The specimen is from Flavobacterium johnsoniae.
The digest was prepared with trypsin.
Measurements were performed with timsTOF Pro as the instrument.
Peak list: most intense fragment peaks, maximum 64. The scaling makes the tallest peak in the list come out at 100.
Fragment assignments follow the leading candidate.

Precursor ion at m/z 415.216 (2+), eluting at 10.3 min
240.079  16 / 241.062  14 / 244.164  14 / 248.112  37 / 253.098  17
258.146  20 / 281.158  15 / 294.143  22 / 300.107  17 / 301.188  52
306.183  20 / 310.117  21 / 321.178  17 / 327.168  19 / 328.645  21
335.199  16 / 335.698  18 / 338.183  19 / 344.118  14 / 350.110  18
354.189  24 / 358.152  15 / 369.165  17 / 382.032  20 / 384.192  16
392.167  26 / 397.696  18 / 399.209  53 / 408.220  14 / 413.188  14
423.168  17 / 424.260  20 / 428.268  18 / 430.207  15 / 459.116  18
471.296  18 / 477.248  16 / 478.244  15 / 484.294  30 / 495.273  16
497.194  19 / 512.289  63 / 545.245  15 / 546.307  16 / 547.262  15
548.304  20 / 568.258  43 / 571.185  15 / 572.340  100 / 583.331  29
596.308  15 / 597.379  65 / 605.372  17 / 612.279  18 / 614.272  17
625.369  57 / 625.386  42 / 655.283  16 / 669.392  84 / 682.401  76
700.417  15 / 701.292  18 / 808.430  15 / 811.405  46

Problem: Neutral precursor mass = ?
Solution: The m/z less the proton mass (1.00728), all multiplied by 2, is 828.417 Da.

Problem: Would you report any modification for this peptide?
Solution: Yes, the peptide is modified: carbamidomethylation on C1.

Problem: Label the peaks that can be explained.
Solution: 572.34 (y(6)), 669.39 (y(7)), 301.19 (y(3)), 568.26 (b(6)-H2O), 471.30 (y(5)), 240.08 (b(2)-H2O), 335.20 (y(7)++), 244.16 (y(2))

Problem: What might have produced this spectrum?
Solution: C(cam)PTVAGPK (prob. 99%)

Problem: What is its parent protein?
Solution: Thrombospondin type 3 repeat-containing protein (SAMN05444388_109118, A0A1M5S404), residues 314 to 321; number of other genes with the same peptide: 1.

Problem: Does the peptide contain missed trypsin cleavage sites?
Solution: It has none.

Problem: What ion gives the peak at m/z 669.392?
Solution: Peak at m/z 669.392, assigned y(7): the last 7 residues (PTVAGPK), charge 1+.

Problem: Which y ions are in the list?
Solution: y2, y3, y5, y6 and y7.